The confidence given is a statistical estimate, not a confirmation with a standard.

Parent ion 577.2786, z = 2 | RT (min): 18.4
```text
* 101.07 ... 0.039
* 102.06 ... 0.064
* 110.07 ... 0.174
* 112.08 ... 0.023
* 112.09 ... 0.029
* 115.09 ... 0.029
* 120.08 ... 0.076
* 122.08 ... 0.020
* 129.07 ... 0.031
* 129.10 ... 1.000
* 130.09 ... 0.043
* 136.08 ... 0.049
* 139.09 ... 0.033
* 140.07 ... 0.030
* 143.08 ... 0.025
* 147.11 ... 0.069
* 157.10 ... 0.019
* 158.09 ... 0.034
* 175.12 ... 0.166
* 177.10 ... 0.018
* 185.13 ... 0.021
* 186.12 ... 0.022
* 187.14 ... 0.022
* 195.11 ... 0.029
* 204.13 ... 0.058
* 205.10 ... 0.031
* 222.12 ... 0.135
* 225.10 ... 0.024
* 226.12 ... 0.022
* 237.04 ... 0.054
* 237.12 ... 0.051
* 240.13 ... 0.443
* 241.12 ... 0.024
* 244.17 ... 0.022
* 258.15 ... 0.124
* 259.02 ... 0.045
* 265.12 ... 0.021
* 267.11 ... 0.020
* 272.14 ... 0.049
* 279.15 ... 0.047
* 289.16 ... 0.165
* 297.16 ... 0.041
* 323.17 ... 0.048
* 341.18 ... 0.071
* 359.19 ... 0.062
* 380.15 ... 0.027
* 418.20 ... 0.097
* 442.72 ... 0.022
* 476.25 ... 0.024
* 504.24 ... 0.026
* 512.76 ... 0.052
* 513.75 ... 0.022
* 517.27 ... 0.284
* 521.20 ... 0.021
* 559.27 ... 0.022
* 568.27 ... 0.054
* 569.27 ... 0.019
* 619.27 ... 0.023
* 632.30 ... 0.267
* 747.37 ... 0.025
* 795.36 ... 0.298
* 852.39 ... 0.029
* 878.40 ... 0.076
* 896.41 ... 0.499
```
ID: EKTYDVENR
How sure: 99%
Formula: C48H76N14O19; Precursor error: +1.3 ppm; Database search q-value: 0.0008; Neutral mass: 1152.543 Da; Residues the ladder does not order: none
What each peak is:
```text
* 101.07 ... 0.039 ?
* 102.06 ... 0.064 a1
* 110.07 ... 0.174 ?
* 112.08 ... 0.023 ?
* 112.09 ... 0.029 immonium R-NH3
* 115.09 ... 0.029 ?
* 120.08 ... 0.076 ?
* 122.08 ... 0.020 ?
* 129.07 ... 0.031 ?
* 129.10 ... 1.000 ?
* 130.09 ... 0.043 ?
* 136.08 ... 0.049 immonium Y
* 139.09 ... 0.033 ?
* 140.07 ... 0.030 ?
* 143.08 ... 0.025 ?
* 147.11 ... 0.069 ?
* 157.10 ... 0.019 ?
* 158.09 ... 0.034 y1-NH3
* 175.12 ... 0.166 y1
* 177.10 ... 0.018 ?
* 185.13 ... 0.021 ?
* 186.12 ... 0.022 ?
* 187.14 ... 0.022 ?
* 195.11 ... 0.029 ?
* 204.13 ... 0.058 ?
* 205.10 ... 0.031 ?
* 222.12 ... 0.135 ?
* 225.10 ... 0.024 ?
* 226.12 ... 0.022 ?
* 237.04 ... 0.054 ?
* 237.12 ... 0.051 int(TY-CO)
* 240.13 ... 0.443 b2-H2O
* 241.12 ... 0.024 b2-NH3
* 244.17 ... 0.022 ?
* 258.15 ... 0.124 b2
* 259.02 ... 0.045 ?
* 265.12 ... 0.021 int(TY)
* 267.11 ... 0.020 ?
* 272.14 ... 0.049 y2-NH3
* 279.15 ... 0.047 ?
* 289.16 ... 0.165 y2
* 297.16 ... 0.041 ?
* 323.17 ... 0.048 ?
* 341.18 ... 0.071 b3-H2O
* 359.19 ... 0.062 b3
* 380.15 ... 0.027 int(TYD)
* 418.20 ... 0.097 y3
* 442.72 ... 0.022 ?
* 476.25 ... 0.024 ?
* 504.24 ... 0.026 b4-H2O
* 512.76 ... 0.052 y8^2+
* 513.75 ... 0.022 ?
* 517.27 ... 0.284 y4
* 521.20 ... 0.021 ?
* 559.27 ... 0.022 ?
* 568.27 ... 0.054 parent-H2O^2+
* 569.27 ... 0.019 ?
* 619.27 ... 0.023 b5-H2O
* 632.30 ... 0.267 y5
* 747.37 ... 0.025 ?
* 795.36 ... 0.298 y6
* 852.39 ... 0.029 ?
* 878.40 ... 0.076 y7-H2O
* 896.41 ... 0.499 y7
```

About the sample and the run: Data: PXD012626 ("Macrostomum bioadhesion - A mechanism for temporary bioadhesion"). Species: Macrostomum lignano. Sample details: strain: DV1. The proteins were cleaved with trypsin. The measurements used Q Exactive as the mass spectrometer and HCD for fragmentation.